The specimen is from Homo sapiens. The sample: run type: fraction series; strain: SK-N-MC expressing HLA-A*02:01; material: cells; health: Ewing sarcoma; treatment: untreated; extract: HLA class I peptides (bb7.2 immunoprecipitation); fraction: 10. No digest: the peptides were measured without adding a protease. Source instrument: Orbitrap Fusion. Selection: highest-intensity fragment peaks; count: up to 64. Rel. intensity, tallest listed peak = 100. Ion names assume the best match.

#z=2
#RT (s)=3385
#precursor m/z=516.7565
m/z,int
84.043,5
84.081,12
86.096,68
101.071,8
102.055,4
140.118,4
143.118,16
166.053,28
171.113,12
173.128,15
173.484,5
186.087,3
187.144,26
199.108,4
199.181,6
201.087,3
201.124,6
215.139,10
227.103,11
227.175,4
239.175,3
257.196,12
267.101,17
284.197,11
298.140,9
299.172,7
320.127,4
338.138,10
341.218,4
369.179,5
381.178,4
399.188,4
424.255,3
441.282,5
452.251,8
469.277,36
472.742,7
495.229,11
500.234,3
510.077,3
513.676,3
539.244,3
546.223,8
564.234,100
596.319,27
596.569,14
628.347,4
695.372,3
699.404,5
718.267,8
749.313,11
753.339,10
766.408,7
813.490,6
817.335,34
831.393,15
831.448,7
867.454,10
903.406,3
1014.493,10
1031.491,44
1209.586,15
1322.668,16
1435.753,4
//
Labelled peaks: {"84.04": "Imm-E-H2O", "86.10": "Imm-L/I", "101.07": "Imm-Q", "102.06": "Imm-E", "143.12": "a2", "166.05": "y1", "171.11": "b2", "186.09": "int GQ", "199.11": "int PE-CO", "199.18": "int LL-CO", "201.09": "int EA", "227.10": "int PE", "227.18": "int LL", "267.10": "y2", "284.20": "b3", "298.14": "int PEA", "299.17": "int LGQ", "320.13": "y3-H2O", "338.14": "y3", "341.22": "b4", "399.19": "int PEAT", "441.28": "a5", "452.25": "b5-NH3", "469.28": "b5", "500.23": "y5-CH4SO", "546.22": "y5-H2O", "564.23": "y5", "695.37": "b7", "749.31": "y7", "766.41": "b8", "867.45": "b9"}
Assignment: GLLGQPEATM(ox) [confident, 99%]
Calculated monoisotopic mass: 1031.4957 Da; Mass error: +2.6 ppm; Matched intensity: 55%; Backbone bonds with an ion: 7 of 9; Protein's organism: Homo sapiens; Neutral mass: 1031.498 Da